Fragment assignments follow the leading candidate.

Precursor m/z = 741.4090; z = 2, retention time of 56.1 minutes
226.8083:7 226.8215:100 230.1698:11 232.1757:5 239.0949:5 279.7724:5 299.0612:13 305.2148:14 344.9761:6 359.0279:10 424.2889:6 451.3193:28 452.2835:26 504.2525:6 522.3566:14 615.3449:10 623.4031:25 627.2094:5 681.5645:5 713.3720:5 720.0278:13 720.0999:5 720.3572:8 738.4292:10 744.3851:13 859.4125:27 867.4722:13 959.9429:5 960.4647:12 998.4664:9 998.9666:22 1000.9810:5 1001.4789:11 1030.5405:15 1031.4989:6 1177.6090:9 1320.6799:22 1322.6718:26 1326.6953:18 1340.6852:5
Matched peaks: 451.3193 y1, 859.4125 b4, 452.2835 b1, 623.4031 y3, 1030.5405 y6, 522.3566 y2, 305.2148 intact tag, 867.4722 y5, 744.3851 b3, 960.4647 b5, 615.3449 b2, 738.4292 y4, 1031.4989 b6, 424.2889 a1
Call: [TMTpro]-FYEDTAK[TMTpro]
Confidence: 99%
Could also be: nothing close
Modified residues: a TMTpro tag on the N-terminus and a TMTpro tag on K7; Monoisotopic mass: 1480.8059 Da; Error: -1.6 ppm; Backbone bonds with an ion: 6 of 6; Precursor neutral mass: 1480.803 Da

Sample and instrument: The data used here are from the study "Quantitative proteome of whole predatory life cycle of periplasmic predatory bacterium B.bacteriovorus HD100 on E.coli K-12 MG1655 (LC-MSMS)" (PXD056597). Sample origin: Bdellovibrio bacteriovorus HD100. The sample: strain: HD100 and K-12 MG1655; material: cell pellet; genotype: wild type; medium: Ca/HEPES buffer. Protein cleavage by trypsin. Measured on Orbitrap Fusion Lumos.